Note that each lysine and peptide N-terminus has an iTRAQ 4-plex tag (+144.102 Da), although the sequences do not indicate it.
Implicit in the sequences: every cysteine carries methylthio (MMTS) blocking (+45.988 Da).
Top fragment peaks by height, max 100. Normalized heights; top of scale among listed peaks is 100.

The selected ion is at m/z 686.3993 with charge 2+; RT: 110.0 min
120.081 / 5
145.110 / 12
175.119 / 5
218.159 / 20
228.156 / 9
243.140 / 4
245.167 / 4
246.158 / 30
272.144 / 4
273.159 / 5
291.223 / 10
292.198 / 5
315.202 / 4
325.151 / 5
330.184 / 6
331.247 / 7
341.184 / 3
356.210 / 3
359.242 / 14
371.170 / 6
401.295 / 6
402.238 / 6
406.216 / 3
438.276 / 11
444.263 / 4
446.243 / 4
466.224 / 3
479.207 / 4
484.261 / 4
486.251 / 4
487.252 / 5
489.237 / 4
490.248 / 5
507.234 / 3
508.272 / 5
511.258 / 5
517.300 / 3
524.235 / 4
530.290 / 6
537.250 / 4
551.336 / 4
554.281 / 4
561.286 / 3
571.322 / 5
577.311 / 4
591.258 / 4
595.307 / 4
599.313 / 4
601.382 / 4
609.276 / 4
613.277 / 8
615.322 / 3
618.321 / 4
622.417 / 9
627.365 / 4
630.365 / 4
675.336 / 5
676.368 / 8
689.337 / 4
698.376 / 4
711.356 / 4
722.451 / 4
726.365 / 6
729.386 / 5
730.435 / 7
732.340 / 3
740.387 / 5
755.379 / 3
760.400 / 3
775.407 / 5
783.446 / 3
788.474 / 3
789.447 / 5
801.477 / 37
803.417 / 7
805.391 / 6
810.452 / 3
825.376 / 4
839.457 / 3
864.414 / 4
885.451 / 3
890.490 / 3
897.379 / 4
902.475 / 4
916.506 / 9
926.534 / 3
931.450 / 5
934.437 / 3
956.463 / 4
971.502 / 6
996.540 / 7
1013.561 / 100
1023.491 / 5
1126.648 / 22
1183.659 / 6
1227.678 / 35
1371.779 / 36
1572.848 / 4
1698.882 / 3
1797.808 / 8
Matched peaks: 175.12 y1 +R | 730.44 y6 | 801.48 y7 +A | 916.51 y8 +D | 1013.56 y9 +P | 1126.65 y10 +I | 246.16 b1 +T | 359.24 b2 +I | 571.32 b4 +PD | 729.39 b6 +AS | 971.50 b8 +LE | 996.54 y9-NH3 | 438.28 b3-H2O | 218.16 a1 | 331.25 a2 | 613.28 PDASLE internal | 145.11 tag ion
Ranking:
1. TIPDASLELLR, probability 0.99
Formula: C58[13C]3H106N15[15N]O19 | Share of listed intensity explained: 41% | Bond coverage: 8 of 10 | From protein: MBL fold metallo-hydrolase (DN052_02040, A0A2W1KRN6) | Neutral mass: 1370.784 Da | Stretches of unproven order: L7-E8

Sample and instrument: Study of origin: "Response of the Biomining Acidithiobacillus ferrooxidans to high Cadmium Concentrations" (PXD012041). The sample under study is from Acidithiobacillus ferrooxidans ATCC 53993. Recorded for this sample: strain: ATCC 53993; material: cells; itraq mix: control (114), adapted to 100 mM CdSO4 (115), 60 min shock in 75 mM CdSO4 (116). The proteins were cleaved with trypsin. These spectra were measured on TripleTOF 5600.